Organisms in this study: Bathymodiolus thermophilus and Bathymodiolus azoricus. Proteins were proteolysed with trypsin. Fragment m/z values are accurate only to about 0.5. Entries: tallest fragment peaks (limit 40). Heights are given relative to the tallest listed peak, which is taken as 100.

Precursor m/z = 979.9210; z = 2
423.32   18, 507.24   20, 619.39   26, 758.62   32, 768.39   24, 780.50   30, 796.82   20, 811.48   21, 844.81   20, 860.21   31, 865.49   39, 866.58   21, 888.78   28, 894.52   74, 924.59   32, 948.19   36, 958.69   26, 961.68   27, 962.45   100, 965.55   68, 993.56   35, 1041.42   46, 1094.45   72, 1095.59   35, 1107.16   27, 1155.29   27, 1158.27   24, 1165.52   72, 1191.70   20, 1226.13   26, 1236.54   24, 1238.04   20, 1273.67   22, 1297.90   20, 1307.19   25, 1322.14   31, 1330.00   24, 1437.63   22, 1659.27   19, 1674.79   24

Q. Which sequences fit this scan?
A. EFMVESAAEANDELM(+15.99)EK 99%

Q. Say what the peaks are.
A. 423.32 = y(3), 507.24 = b(4), 780.50 = y(6), 865.49 = b(8), 866.58 = b(8) 13C, 894.52 = y(7), 965.55 = y(8), 1094.45 = y(9), 1095.59 = y(9) 13C, 1165.52 = y(10), 1236.54 = y(11)